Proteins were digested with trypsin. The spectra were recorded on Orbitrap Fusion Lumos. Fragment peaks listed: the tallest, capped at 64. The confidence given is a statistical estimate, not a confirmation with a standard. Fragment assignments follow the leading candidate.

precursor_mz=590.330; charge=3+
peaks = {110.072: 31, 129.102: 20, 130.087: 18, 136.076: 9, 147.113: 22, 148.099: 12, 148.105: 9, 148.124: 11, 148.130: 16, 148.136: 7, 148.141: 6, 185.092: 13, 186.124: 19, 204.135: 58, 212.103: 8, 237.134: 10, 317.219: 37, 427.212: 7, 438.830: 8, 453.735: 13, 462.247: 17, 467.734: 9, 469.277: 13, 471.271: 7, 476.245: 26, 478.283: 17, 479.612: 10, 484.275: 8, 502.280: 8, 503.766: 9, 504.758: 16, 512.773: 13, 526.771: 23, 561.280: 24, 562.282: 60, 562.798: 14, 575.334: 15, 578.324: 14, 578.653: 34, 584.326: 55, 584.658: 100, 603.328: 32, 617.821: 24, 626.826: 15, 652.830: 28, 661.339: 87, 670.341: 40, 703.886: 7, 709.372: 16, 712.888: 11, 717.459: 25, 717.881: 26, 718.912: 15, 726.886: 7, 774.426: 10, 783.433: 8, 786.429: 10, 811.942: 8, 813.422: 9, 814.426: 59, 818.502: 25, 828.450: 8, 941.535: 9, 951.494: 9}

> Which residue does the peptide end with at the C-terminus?
That is lysine (K).

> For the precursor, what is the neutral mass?
It comes to 1767.968 Da, via (m/z − 1.00728) × 3.

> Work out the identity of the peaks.
584.66 precursor-NH3^3+ | 661.34 b12-H2O^2+ | 814.43 b7 | 204.14 y2 | 584.33 precursor-H2O^3+ | 670.34 b12^2+ | 317.22 y3 | 603.33 b5 | 110.07 H immonium | 717.88 b13-H2O^2+ | 476.25 b8^2+ | 717.46 y7 | 818.50 y8 | 617.82 b11-H2O^2+ | 561.28 b10-H2O^2+ | 526.77 b9^2+ | 147.11 y1 | 129.10 y1-H2O | 186.12 y2-H2O | 130.09 y1-NH3 | 478.28 y9^2+ | 626.83 b11^2+ | 575.33 a5 | 469.28 y9-H2O^2+ | 774.43 b14-H2O^2+ | 786.43 a7 | 467.73 b8-NH3^2+ | 951.49 b8 | 502.28 b4 | 811.94 b15^2+ | 783.43 b14^2+ | 484.28 b4-H2O | 212.10 int PN | 726.89 b13^2+

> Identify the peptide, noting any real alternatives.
{"RMLTTPNHTSLSILGK": "very strong"}